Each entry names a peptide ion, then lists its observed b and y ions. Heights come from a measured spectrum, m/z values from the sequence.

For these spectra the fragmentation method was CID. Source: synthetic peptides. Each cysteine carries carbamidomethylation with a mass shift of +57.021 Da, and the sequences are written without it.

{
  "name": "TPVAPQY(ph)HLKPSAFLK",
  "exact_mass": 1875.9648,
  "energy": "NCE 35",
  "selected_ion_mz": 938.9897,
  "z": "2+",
  "mz": [298.176,369.213,407.265,478.302,520.816,565.334,594.325,608.300,642.331,662.387,700.342,706.360,735.861,754.887,790.482,809.395,837.354,839.939,865.937,888.466,903.566,974.413,1040.625,1087.497,1215.592,1283.655,1399.677,1411.713,1470.714,1508.766,1579.803,1678.872,1730.867],
  "rel": [2,6,4,3,2,1,2,1,3,72,3,7,3,67,100,14,9,91,39,12,23,5,15,17,24,7,2,4,4,24,5,1,2],
  "ann": ["b3","b4","y3","y4","y9++","y5","b6","b10++","y10++","y6","b12++","y11++","b13++","y12++","y7","b14++","b7","y14++","b15++","y15++","y8","b8","y9","b9","b10","y10","b12","y11","b13","y12","y13","y14","b15"]
}

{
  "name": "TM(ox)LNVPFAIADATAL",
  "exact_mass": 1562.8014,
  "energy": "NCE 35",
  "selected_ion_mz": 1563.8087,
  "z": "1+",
  "mz": [575.286,672.339,745.409,819.407,890.444,989.530,1003.528,1074.565,1088.599,1189.592,1202.642,1260.629,1315.726,1361.677,1432.714],
  "rel": [5,1,2,6,9,70,33,15,6,13,4,35,8,52,100],
  "ann": ["b5","b6","y8","b7","b8","y10","b9","b10","y11","b11","y12","b12","y13","b13","b14"]
}

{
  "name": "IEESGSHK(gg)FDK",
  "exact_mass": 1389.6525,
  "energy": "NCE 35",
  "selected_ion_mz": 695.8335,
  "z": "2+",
  "mz": [243.134,262.140,372.177,394.706,409.208,438.222,459.209,466.733,491.733,510.249,516.230,565.267,574.770,603.262,622.781,639.291,651.346,740.321,788.405,875.437,932.458,982.459,1019.490,1129.527,1148.533,1244.554,1277.576],
  "rel": [28,15,12,3,22,4,7,5,1,46,9,5,100,11,14,60,48,20,34,16,37,19,61,22,32,35,4],
  "ann": ["b2","y2","b3","y5++","y3","y6++","b4","y7++","b8++","y8++","b5","b9++","y9++","b6","b10++","y10++","y4","b7","y5","y6","y7","b8","y8","b9","y9","b10","y10"]
}

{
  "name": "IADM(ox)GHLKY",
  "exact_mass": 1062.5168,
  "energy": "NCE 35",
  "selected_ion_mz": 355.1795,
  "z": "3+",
  "mz": [182.081,185.128,300.155,310.176,382.692,423.260,440.205,475.724],
  "rel": [3,6,1,1,6,1,54,100],
  "ann": ["y1","b2","b3","y2","y6++","y3","y7++","y8++"]
}

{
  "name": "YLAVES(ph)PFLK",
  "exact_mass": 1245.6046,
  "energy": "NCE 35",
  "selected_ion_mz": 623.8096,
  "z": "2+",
  "mz": [260.197,277.155,348.192,400.683,407.265,447.260,450.217,485.736,504.318,542.278,576.303,671.316,743.301,800.359,840.354,899.427,970.465,987.422,1083.549,1100.506],
  "rel": [3,43,23,2,6,11,2,6,10,8,11,14,1,27,3,36,100,1,2,3],
  "ann": ["y2","b2","b3","y6++","y3","b4","y7++","y8++","y4","y9++","b5","y5","b6","y6","b7","y7","y8","b8","y9","b9"]
}

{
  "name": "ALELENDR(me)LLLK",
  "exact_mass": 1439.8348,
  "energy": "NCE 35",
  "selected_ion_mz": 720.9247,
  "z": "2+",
  "mz": [260.197,314.171,373.281,427.255,443.279,478.246,486.365,507.801,534.788,556.298,564.343,591.330,628.864,647.872,656.482,670.341,685.406,771.509,785.368,885.552,955.484,1014.594,1068.568,1127.678,1181.652,1256.721,1294.737],
  "rel": [22,16,10,7,7,9,10,6,15,11,78,13,67,3,86,3,18,12,23,48,20,45,37,23,100,12,77],
  "ann": ["y2","b3","y3","b4","y7++","b8++","y4","y8++","b9++","b5","y9++","b10++","y10++","b11++","y5","b6","y11++","y6","b7","y7","b8","y8","b9","y9","b10","y10","b11"]
}

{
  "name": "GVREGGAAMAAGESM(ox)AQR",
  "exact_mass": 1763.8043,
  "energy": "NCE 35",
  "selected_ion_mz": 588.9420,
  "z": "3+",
  "mz": [175.119,187.611,261.129,303.178,304.645,313.198,349.683,369.166,374.215,397.677,415.203,433.195,442.241,450.721,468.714,486.240,499.262,514.751,521.250,534.234,556.284,569.753,579.272,605.271,608.282,622.788,627.321,662.293,696.306,698.358,726.814,731.824,737.325,794.346,795.854,804.865,829.398,865.383,900.436,936.420,971.473,1028.494],
  "rel": [8,2,2,19,6,3,1,4,18,7,12,17,5,42,12,100,4,38,22,7,17,3,78,1,33,18,3,1,28,7,2,40,22,74,75,2,10,15,11,5,7,3],
  "ann": ["y1","y3++","y4++","y2","y5++","b3","b8++","y6++","y3","y7++","b9++","y8++","b4","b10++","y9++","b11++","b5","b12++","y4","y10++","b6","y11++","b13++","y12++","y5","b14++","b7","y14++","b15++","b8","y15++","b16++","y6","y7","b17++","y16++","b9","y8","b10","y9","b11","b12"]
}

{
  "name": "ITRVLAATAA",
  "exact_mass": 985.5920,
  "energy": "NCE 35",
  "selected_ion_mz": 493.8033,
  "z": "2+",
  "mz": [161.092,262.140,327.719,333.177,363.237,371.240,386.737,404.214,413.761,437.261,449.279,470.309,517.298,583.393,616.366,654.430,725.467,772.468,826.515,897.552],
  "rel": [6,11,1,6,3,3,4,27,27,3,100,3,2,15,2,18,33,1,37,1],
  "ann": ["y2","y3","b6++","y4","b7++","b3","y8++","y5","b8++","y9++","b9++","b4","y6","b5","y7","b6","b7","y8","b8","b9"]
}

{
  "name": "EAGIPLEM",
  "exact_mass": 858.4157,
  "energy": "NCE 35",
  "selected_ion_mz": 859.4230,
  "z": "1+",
  "mz": [279.101,392.185,489.238,581.329,659.343,710.372],
  "rel": [3,1,100,6,3,36],
  "ann": ["y2","y3","y4","b6","y6","b7"]
}

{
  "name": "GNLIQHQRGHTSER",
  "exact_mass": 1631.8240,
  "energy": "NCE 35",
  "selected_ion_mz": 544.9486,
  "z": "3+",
  "mz": [172.072,175.119,285.156,391.194,398.240,421.715,474.262,485.744,492.241,502.773,526.298,554.274,571.302,618.303,629.300,663.357,665.342,674.845,686.322,729.863,731.387,791.416],
  "rel": [11,10,22,2,6,10,7,23,9,2,16,33,5,100,3,8,2,79,7,40,19,2],
  "ann": ["b2","y1","b3","y3","b4","y7++","b8++","y8++","y4","b9++","b5","y9++","b10++","y10++","y5","b6","b12++","y11++","y6","b13++","y12++","b7"]
}

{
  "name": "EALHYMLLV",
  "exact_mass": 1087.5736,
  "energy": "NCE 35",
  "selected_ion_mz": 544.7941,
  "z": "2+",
  "mz": [231.170,344.254,429.713,451.230,486.255,745.334,858.418,971.502],
  "rel": [11,2,6,2,100,5,31,25],
  "ann": ["y2","y3","b7++","b4","b8++","b6","b7","b8"]
}

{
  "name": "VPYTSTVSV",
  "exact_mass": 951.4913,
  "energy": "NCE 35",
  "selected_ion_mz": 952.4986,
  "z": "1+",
  "mz": [360.192,405.234,461.239,548.271,593.314,649.319,748.388,756.377,835.420,853.430],
  "rel": [3,2,15,9,7,63,100,2,26,18],
  "ann": ["b3","y4","b4","b5","y6","b6","b7","y7","b8","y8"]
}